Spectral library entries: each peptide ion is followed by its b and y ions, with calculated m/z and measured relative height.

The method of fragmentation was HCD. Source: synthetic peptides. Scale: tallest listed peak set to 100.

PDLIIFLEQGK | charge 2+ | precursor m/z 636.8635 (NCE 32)
> 147.113, int 15 = y1
> 204.134, int 10 = y2
> 213.087, int 77 = b2
> 326.171, int 100 = b3
> 332.193, int 15 = y3
> 439.255, int 33 = b4
> 461.235, int 15 = y4
> 552.339, int 6 = b5
> 574.320, int 17 = y5
> 699.408, int 7 = b6
> 721.388, int 55 = y6
> 834.472, int 56 = y7
> 941.534, int 3 = b8
> 947.556, int 17 = y8
> 1060.640, int 10 = y9
> 1175.667, int 9 = y10

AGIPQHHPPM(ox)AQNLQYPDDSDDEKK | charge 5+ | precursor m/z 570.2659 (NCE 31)
> 129.066, int 4 = b2
> 147.113, int 11 = y1
> 242.150, int 9 = b3
> 275.208, int 9 = y2
> 350.152, int 10 = y9+++
> 404.250, int 7 = y3
> 404.507, int 2 = y10+++
> 427.877, int 4 = b12+++
> 465.891, int 5 = b13+++
> 476.199, int 4 = y8++
> 503.586, int 3 = b14+++
> 519.277, int 5 = y4
> 524.725, int 100 = y9++
> 541.764, int 10 = b10++
> 546.272, int 3 = b15+++
> 577.282, int 13 = b11++
> 604.320, int 3 = b6
> 606.257, int 40 = y10++
> 634.304, int 14 = y5
> 641.311, int 25 = b12++
> 698.333, int 86 = b13++
> 721.336, int 16 = y6
> 726.828, int 3 = y12++
> 741.379, int 14 = b7
> 754.875, int 19 = b14++
> 818.904, int 10 = b15++
> 836.363, int 11 = y7
> 951.390, int 19 = y8
> 1048.443, int 27 = y9
> 1211.506, int 3 = y10

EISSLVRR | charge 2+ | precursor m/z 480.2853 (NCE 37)
> 175.119, int 100 = y1
> 243.134, int 20 = b2
> 272.190, int 5 = y4++
> 315.706, int 11 = y5++
> 330.166, int 2 = b3
> 331.220, int 4 = y2
> 359.222, int 33 = y6++
> 415.764, int 58 = y7++
> 417.198, int 3 = b4
> 430.288, int 9 = y3
> 530.282, int 2 = b5
> 630.405, int 15 = y5
> 717.437, int 45 = y6
> 785.452, int 15 = b7
> 830.521, int 1 = y7

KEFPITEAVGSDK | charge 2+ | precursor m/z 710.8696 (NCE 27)
> 147.113, int 6 = y1
> 258.145, int 10 = b2
> 262.140, int 5 = y2
> 349.172, int 3 = y3
> 405.213, int 45 = b3
> 406.193, int 13 = y4
> 502.266, int 1 = b4
> 505.262, int 6 = y5
> 508.767, int 11 = y10++
> 576.299, int 8 = y6
> 582.301, int 26 = y11++
> 615.350, int 7 = b5
> 705.341, int 6 = y7
> 716.398, int 3 = b6
> 806.389, int 17 = y8
> 845.440, int 3 = b7
> 916.477, int 4 = b8
> 919.473, int 7 = y9
> 1015.546, int 9 = b9
> 1016.526, int 100 = y10
> 1072.567, int 1 = b10
> 1159.599, int 1 = b11
> 1163.594, int 44 = y11
> 1274.626, int 9 = b12
> 1292.637, int 26 = y12

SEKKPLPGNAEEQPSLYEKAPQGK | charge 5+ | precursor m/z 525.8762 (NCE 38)
> 147.113, int 32 = y1
> 173.092, int 7 = b3++
> 204.134, int 31 = y2
> 217.082, int 33 = b2
> 332.193, int 8 = y3
> 345.177, int 4 = b3
> 390.734, int 6 = b7++
> 406.556, int 16 = y11+++
> 419.245, int 7 = b8++
> 429.246, int 100 = y4
> 460.745, int 23 = y8++
> 473.272, int 11 = b4
> 476.267, int 22 = b9++
> 500.283, int 49 = y5
> 511.785, int 35 = b10++
> 517.287, int 11 = y9++
> 560.803, int 22 = y10++
> 576.306, int 30 = b11++
> 609.330, int 69 = y11++
> 628.378, int 25 = y6
> 640.828, int 19 = b12++
> 648.322, int 5 = y18+++
> 683.409, int 21 = b6
> 718.367, int 8 = y20+++
> 757.420, int 35 = y7
> 920.484, int 30 = y8
> 951.526, int 7 = b9
> 1033.568, int 8 = y9
> 1120.600, int 9 = y10

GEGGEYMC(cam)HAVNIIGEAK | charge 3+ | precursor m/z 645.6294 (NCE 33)
> 147.113, int 38 = y1
> 187.071, int 100 = b2
> 218.150, int 56 = y2
> 244.093, int 35 = b3
> 347.193, int 11 = y3
> 404.214, int 67 = y4
> 517.298, int 45 = y5
> 526.298, int 26 = y10++
> 606.314, int 33 = y11++
> 630.382, int 13 = y6
> 671.834, int 24 = y12++
> 744.425, int 38 = y7
> 753.366, int 52 = y13++
> 817.887, int 10 = y14++
> 843.493, int 31 = y8
> 846.398, int 24 = y15++
> 874.908, int 87 = y16++
> 914.531, int 43 = y9
> 1051.589, int 36 = y10
> 1211.620, int 19 = y11
> 1342.661, int 7 = y12
> 1531.667, int 4 = b14

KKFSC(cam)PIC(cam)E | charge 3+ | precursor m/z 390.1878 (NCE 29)
> 129.102, int 61 = b2++
> 148.060, int 100 = y1
> 257.197, int 3 = b2
> 308.091, int 14 = y2
> 326.168, int 8 = b5++
> 374.694, int 42 = b6++
> 404.266, int 3 = b3
> 431.236, int 28 = b7++
> 651.328, int 27 = b5
> 861.465, int 10 = b7

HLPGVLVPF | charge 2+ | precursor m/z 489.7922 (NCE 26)
> 251.150, int 5 = b2
> 263.139, int 100 = y2
> 362.207, int 3 = y3
> 504.293, int 5 = b5
> 617.377, int 14 = b6
> 716.445, int 56 = b7

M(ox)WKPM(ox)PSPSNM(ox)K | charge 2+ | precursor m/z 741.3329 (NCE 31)
> 147.113, int 16 = y1
> 294.148, int 18 = y2
> 334.122, int 83 = b2
> 462.217, int 28 = b3
> 510.728, int 12 = y9++
> 574.776, int 31 = y10++
> 592.276, int 32 = y5
> 667.815, int 10 = y11++
> 668.280, int 16 = b11++
> 706.305, int 20 = b5
> 776.361, int 50 = y7
> 1020.449, int 100 = y9
> 1074.475, int 9 = b9
> 1148.544, int 8 = y10
> 1188.518, int 9 = b10

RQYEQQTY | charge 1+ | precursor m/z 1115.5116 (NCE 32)
> 285.167, int 15 = b2
> 448.230, int 11 = b3
> 577.273, int 100 = b4
> 705.331, int 37 = b5
> 833.390, int 18 = b6
> 934.438, int 28 = b7

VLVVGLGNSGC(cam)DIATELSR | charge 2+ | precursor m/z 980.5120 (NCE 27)
> 175.119, int 8 = y1
> 213.160, int 77 = b2
> 262.151, int 20 = y2
> 312.228, int 96 = b3
> 375.235, int 22 = y3
> 411.297, int 16 = b4
> 468.318, int 29 = b5
> 504.278, int 19 = y4
> 581.402, int 25 = b6
> 605.325, int 29 = y5
> 638.424, int 8 = b7
> 661.804, int 2 = y12++
> 676.362, int 47 = y6
> 690.315, int 5 = y13++
> 746.857, int 7 = y14++
> 752.466, int 6 = b8
> 775.367, int 31 = y15++
> 789.446, int 16 = y7
> 824.902, int 56 = y16++
> 839.499, int 9 = b9
> 874.436, int 18 = y17++
> 904.473, int 12 = y8
> 930.978, int 1 = y18++
> 1056.551, int 2 = b11
> 1064.504, int 12 = y9
> 1121.526, int 41 = y10
> 1171.578, int 3 = b12
> 1208.558, int 36 = y11
> 1284.662, int 5 = b13
> 1322.600, int 28 = y12
> 1355.699, int 2 = b14
> 1379.622, int 100 = y13
> 1492.706, int 19 = y14
> 1549.728, int 73 = y15
> 1648.796, int 19 = y16
> 1747.864, int 3 = y17

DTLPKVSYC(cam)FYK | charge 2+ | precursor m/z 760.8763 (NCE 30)
> 147.113, int 11 = y1
> 217.082, int 20 = b2
> 310.176, int 14 = y2
> 330.166, int 3 = b3
> 457.245, int 5 = y3
> 532.758, int 1 = b9++
> 547.771, int 9 = y8++
> 555.314, int 1 = b5
> 596.297, int 100 = y9++
> 617.275, int 6 = y4
> 652.839, int 12 = y10++
> 654.382, int 5 = b6
> 703.363, int 13 = y11++
> 741.414, int 1 = b7
> 780.339, int 5 = y5
> 867.371, int 27 = y6
> 904.477, int 1 = b8
> 966.439, int 35 = y7
> 1064.508, int 4 = b9
> 1094.534, int 11 = y8
> 1191.587, int 60 = y9
> 1211.577, int 3 = b10
> 1304.671, int 2 = y10
> 1374.640, int 1 = b11